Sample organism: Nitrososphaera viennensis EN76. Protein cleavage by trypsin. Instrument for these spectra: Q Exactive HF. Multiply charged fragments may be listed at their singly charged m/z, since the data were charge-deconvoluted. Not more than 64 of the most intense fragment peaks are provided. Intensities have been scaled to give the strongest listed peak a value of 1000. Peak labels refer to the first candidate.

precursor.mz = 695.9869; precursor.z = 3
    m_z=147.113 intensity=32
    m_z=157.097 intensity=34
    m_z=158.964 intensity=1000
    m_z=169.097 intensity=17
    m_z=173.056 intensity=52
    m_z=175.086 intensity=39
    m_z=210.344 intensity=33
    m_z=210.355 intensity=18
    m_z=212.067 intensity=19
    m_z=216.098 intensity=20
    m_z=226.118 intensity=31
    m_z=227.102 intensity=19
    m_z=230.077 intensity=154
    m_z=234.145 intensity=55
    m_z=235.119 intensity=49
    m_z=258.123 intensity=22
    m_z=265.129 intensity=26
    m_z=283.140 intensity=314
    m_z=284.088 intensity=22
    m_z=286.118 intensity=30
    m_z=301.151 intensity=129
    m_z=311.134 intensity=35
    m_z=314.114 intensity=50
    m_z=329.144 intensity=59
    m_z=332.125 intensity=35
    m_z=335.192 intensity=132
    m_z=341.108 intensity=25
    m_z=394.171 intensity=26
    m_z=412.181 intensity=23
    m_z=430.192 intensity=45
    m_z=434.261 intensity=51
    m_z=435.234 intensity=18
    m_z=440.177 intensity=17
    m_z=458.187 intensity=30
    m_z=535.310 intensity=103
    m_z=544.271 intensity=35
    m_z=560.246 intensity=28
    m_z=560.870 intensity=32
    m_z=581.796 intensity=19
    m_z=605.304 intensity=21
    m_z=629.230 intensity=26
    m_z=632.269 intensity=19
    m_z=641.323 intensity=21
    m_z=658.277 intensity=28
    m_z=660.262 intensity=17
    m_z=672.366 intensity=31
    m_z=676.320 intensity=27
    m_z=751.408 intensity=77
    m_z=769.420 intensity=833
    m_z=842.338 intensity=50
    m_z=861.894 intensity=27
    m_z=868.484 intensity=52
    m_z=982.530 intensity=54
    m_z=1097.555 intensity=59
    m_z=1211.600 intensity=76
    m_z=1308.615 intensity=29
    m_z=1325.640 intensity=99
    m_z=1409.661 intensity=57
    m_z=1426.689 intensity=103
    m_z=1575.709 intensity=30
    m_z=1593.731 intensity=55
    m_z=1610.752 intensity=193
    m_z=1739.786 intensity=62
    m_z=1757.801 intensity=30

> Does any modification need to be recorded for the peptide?
Modified: yes (oxidation on W6).

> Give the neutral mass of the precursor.
2084.939 Da, obtained as 3 × (m/z − 1.00728).

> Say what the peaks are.
147.113 → y1 +K
234.145 → y2 +S
335.192 → y3 +T
434.261 → y4 +V
535.310 → y5 +T
672.366 → y6 +H
769.420 → y7 +P
868.484 → y8 +V
982.530 → y9 +N
1097.555 → y10 +D
1211.600 → y11 +N
1325.640 → y12 +N
1426.689 → y13 +T
1757.801 → y15 +EW[Oxidation]
173.056 → b2 +GD
230.077 → b3 +G
329.144 → b4 +V
458.187 → b5 +E
660.262 → b6 +W[Oxidation]
751.408 → y7-H2O
1308.615 → y12-NH3
1409.661 → y13-NH3
1610.752 → y14-H2O
1739.786 → y15-H2O
212.067 → b3-H2O
311.134 → b4-H2O
440.177 → b5-H2O
301.151 → a4
430.192 → a5
632.269 → a6
157.097 → int GV
216.098 → int TN
235.119 → int PH
314.114 → int EW[Oxidation]-H2O
332.125 → int EW[Oxidation]
435.234 → int VPHT

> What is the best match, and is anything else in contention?
GDGVEW[Oxidation]TNNDNVPHTVTSK, probable, 90%

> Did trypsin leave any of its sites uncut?
None present.

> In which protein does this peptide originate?
Putative blue (Type 1) copper domain protein (NVIE_003430, A0A060HCS4), residues 200 to 218.